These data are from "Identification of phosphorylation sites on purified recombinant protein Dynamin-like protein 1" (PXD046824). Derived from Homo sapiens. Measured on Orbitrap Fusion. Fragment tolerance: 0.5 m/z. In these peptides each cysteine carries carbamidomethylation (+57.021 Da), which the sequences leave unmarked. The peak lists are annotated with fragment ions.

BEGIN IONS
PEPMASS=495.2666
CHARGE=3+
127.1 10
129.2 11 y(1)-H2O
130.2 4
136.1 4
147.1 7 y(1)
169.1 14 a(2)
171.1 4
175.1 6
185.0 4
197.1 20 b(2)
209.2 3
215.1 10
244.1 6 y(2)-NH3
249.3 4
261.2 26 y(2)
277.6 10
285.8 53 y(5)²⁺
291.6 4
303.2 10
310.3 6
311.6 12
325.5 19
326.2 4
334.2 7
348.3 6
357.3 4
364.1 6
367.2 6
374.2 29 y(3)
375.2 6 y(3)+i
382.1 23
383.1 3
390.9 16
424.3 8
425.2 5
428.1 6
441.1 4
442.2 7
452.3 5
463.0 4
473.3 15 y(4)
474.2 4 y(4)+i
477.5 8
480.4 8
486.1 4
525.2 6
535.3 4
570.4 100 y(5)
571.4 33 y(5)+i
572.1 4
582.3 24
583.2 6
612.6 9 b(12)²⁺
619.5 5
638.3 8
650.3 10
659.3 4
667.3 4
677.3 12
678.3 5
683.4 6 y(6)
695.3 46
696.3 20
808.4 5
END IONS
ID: (ac)-GPGSM(ox)EALIPVINK
Confidence in the match: 0.98
Modifications: acetylation on the N-terminus and oxidation on M5
Monoisotopic mass: 1482.7752 Da
Error: +1.9 ppm
Intensity explained: 45%